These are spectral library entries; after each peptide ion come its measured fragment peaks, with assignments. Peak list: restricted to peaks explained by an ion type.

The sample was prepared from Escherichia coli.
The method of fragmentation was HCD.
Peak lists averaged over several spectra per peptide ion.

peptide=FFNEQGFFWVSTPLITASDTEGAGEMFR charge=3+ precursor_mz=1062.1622
244.0935;10% (int(NE))
267.1499;15% (a2)
295.1452;10% (b2)
322.1880;15% (y2)
324.2295;18% (int(PLI))
334.1556;11% (int(FW))
409.1881;9% (b3)
453.2297;27% (y3)
538.2350;14% (b4)
582.2713;11% (y4)
639.2931;46% (y5)
666.2883;9% (b5)
706.2860;9% (b6-NH3)
710.3302;16% (y6)
767.3530;74% (y7)
853.3537;16% (b7-NH3)
870.3817;14% (b7)
896.3951;29% (y8)
997.4423;57% (y9)
1000.4296;25% (b8-NH3)
1017.4499;17% (b8)
1112.4688;41% (y10)
1181.4939;12% (y11-H2O)
1186.5096;14% (b9-NH3)
1199.5031;100% (y11)
1203.5317;16% (b9)
1270.5400;56% (y12)
1285.5833;11% (b10-NH3)
1302.6038;15% (b10)
1353.5795;16% (y13-H2O)
1371.5901;99% (y13)
1484.6741;26% (y14)
1694.8125;38% (y16)
ID confidence: near certain

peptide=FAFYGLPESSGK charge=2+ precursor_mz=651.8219
102.0551;5% (immonium E)
120.0808;100% (immonium F)
129.1023;21% (y1-H2O)
130.0864;7% (y1-NH3)
136.0756;31% (immonium Y)
143.1178;6% (int(GL-CO))
147.1128;13% (y1)
171.1126;5% (int(GL))
183.1492;7% (int(LP-CO))
191.1178;27% (a2)
199.1076;6% (int(PE-CO))
204.1343;5% (y2)
211.1440;4% (int(LP))
219.1128;28% (b2)
227.1026;12% (int(PE))
283.1437;13% (int(FY-CO))
291.1660;6% (y3)
311.1384;5% (int(FY))
314.1350;6% (int(PES))
368.1597;7% (int(FYG))
378.1983;14% (y4)
604.2935;44% (y6)
774.3998;14% (y8)
937.4603;8% (y9)
ID confidence: near certain